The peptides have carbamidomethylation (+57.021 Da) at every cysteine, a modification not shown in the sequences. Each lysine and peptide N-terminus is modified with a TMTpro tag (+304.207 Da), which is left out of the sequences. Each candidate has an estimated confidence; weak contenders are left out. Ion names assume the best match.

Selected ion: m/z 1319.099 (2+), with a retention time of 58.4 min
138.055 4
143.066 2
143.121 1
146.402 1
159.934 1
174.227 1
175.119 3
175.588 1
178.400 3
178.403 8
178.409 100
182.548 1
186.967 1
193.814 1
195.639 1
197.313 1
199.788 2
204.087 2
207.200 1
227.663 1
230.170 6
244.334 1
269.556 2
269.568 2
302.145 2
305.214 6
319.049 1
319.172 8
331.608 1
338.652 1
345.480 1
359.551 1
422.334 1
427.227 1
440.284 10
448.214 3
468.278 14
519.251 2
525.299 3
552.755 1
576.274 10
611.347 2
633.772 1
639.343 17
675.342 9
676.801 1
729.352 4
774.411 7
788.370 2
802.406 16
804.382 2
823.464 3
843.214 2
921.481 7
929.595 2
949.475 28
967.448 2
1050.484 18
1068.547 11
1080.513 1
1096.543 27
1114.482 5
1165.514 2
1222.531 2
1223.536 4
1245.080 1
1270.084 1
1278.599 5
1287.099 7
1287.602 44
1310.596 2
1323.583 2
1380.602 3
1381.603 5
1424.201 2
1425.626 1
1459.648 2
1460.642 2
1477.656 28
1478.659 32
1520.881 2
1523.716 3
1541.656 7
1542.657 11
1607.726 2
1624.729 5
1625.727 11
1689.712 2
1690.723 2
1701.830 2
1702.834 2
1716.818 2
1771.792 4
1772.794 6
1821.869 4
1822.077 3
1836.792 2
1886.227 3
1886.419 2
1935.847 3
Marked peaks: 175.119 y1 +R, 319.172 y3 +SG, 448.214 y4 +E, 519.251 y5 +A, 576.274 y6 +G, 675.342 y7 +V, 804.382 y8 +E, 967.448 y9 +Y, 1114.482 y10 +M[Oxidation], 1541.656 y15, 468.278 b1 +Y, 525.299 b2 +G, 639.343 b3 +N, 802.406 b4 +Y, 949.475 b5 +F, 1096.543 b6 +F, 1523.716 b11, 302.145 y3-NH3, 1050.484 y10-CH4SO, 1165.514 y11-CH4SO, 1222.531 y12-CH4SO, 1323.583 y13-CH4SO, 1380.602 y14-CH4SO, 1477.656 y15-CH4SO, 1624.729 y16-CH4SO, 1771.792 y17-CH4SO, 440.284 a1, 611.347 a3, 774.411 a4, 921.481 a5, 1068.547 a6, 1287.099 precursor-CH4SO++, 1310.596 precursor-NH3++, 305.214 tag ion, 1478.659 y15-CH4SO M+1, 1542.657 y15 M+1, 1772.794 y17-CH4SO M+1
Possible sequences: {"YGNYFFPGTGDM[Oxidation]YEVGAESGR": 0.99}
PTMs: oxidation on M12; Chemical formula: C112[13C]7H166N26[15N]2O38S; Calculated monoisotopic mass: 2636.1814 Da; Protein match: Histone deacetylase 3 (HDAC3, O15379); Taxon: Homo sapiens; Neutral mass: 2636.183 Da

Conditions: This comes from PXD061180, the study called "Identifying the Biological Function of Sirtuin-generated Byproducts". Taxon: Homo sapiens. The proteins were cleaved with trypsin. MS instrument: Orbitrap Fusion Lumos | fragmentation: HCD.